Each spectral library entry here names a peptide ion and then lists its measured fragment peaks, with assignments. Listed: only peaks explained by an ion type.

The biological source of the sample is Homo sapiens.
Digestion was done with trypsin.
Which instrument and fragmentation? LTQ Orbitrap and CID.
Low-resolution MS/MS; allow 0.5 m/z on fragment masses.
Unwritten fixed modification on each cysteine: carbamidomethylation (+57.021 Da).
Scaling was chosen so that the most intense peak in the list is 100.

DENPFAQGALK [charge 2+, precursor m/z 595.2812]
[245.13,17] (b2)|[341.33,5] (b3-H2O)|[359.28,13] (b3)|
[388.44,14] (y4)|[416.37,20] (y8++)|[456.33,9] (b4)|
[473.40,39] (y9++)|[516.43,16] (y5)|[538.06,5] (y10++)|
[674.54,8] (b6)|[734.59,13] (y7)|[802.44,9] (b7)|
[831.60,100] (y8)|[930.64,5] (b9)|[945.67,29] (y9)|
[1043.49,10] (b10)
ID confidence: 99%